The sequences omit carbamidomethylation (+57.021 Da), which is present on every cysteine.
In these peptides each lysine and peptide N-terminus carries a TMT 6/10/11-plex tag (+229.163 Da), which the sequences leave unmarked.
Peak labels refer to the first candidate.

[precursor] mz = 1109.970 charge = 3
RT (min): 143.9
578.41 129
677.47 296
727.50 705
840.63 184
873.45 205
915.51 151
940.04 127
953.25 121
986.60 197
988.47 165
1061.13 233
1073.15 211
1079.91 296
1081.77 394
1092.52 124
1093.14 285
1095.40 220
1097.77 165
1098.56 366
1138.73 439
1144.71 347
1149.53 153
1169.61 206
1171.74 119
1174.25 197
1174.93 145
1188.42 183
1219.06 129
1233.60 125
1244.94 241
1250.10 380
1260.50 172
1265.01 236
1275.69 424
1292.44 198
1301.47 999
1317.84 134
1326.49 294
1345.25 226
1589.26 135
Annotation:
- y7, 727.50
- y8, 840.63
- y10, 1081.77
- y11, 1138.73
- y12, 1275.69
- y21^2, 1092.52
- y23^2, 1171.74
- y26^2, 1326.49
- b3, 578.41
- b4, 677.47
- b6, 873.45
- b7, 986.60
- b9, 1144.71
- b21^2, 1188.42
- b22^2, 1244.94
- b23^2, 1301.47
- b23-H2O^2, 1292.44
Rank 1: GYQVPVLGTPSLLGQSLLHGQLIPTTGPVR
Probability: 90%
Formula: C149[13C]4H252N39[15N]O42; Matched intensity: 54%; Bonds covered: 11 of 29; Protein's organism: Homo sapiens; Neutral mass: 3326.888 Da

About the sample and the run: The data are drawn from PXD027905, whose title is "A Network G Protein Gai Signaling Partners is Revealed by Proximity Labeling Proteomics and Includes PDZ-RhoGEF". Source species: Homo sapiens. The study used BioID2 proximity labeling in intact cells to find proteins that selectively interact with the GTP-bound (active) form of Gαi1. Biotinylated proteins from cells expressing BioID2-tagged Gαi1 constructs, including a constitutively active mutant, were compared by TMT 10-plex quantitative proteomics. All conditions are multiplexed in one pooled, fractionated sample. Reduction with DTT, chloroacetamide alkylation, trypsin digestion, C18 desalting, TMT10plex labeling, pooled, high-pH reversed-phase fractionation into 8 fractions; nano-LC C18 50 cm, Orbitrap Fusion, multinotch SPS-MS3 quantitation. Enzymatic digestion was performed using trypsin. Peptides were fragmented with CID and the spectra were recorded on Orbitrap Fusion. Fragment masses are of low resolution, good to about 0.5 m/z.